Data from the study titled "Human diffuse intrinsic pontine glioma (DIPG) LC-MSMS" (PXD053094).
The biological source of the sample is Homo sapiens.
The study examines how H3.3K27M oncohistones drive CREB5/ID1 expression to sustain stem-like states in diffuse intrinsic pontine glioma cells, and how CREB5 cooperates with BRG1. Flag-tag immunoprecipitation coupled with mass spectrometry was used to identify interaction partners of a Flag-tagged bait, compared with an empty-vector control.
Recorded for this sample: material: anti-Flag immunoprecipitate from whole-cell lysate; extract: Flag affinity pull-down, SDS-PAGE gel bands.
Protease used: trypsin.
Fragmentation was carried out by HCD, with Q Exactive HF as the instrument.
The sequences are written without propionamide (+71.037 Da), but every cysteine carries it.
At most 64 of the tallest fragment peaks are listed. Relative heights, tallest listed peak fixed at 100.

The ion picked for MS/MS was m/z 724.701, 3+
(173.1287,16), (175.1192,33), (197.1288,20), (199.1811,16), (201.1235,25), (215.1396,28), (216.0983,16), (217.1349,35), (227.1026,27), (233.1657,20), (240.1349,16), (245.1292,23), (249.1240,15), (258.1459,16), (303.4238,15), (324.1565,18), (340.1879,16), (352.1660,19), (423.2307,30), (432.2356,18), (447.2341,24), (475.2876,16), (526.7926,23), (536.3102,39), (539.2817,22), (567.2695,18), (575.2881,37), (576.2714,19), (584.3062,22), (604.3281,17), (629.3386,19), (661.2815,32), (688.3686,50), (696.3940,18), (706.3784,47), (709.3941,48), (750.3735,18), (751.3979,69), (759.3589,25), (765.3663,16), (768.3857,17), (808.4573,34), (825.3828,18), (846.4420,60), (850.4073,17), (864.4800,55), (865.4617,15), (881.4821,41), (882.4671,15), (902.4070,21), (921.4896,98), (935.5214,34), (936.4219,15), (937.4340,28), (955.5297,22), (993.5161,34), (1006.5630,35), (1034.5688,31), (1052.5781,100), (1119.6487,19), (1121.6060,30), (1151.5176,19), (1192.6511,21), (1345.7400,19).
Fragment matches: 215.1396 a2; 526.7926 y10^2+; 539.2817 y5; 709.3941 y7; 808.4573 y8; 902.4070 b8; 955.5297 y9; 1034.5688 y10-18; 1052.5781 y10
Peptide: EISELSDQFAPFVGIFGSTK
ID confidence: 0.90
Other candidates: none found
Modified residues: none
Molecular formula: C100H150N22O32
Cleavages seen: 6 of 19
Protein's organism: Homo sapiens